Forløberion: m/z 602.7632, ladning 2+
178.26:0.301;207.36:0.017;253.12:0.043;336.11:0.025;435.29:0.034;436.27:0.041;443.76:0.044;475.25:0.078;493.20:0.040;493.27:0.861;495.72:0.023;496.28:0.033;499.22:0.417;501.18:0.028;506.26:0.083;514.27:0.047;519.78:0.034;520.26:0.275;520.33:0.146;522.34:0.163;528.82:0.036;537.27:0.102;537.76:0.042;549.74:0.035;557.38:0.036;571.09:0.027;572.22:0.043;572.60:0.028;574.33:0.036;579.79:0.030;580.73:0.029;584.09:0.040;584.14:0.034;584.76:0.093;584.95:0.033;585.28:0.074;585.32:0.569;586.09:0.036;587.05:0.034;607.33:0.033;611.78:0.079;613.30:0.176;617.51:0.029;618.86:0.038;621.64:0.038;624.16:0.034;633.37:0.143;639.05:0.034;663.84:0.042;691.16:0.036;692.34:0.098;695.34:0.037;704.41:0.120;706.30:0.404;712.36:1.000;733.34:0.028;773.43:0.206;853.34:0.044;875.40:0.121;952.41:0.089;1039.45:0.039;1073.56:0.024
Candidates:
* AEEYGGVM[Oxidation]VSF (confidence 99%)
Formula: C53H77N11O19S
Intensity explained: 17%
Cleavages seen: 6 of 10
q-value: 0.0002
Source protein: Vigilin (HDLBP, Q00341)
Location: 827-837
Organism: Homo sapiens
Observed mass: 1203.512 Da
Order not fixed by the main ion series: A1-E3, G5-V7
Marked peaks:
y2: 253.12
y4: 499.22
y8: 875.40
b4: 493.20
b7: 706.30
b8: 853.34
b9: 952.41
b10: 1039.45

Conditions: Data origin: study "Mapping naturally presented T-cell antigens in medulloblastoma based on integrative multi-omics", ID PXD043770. Sample from Homo sapiens. No protease was added before measurement. Instrument used: Orbitrap Fusion Lumos. Fragmentation used: CID.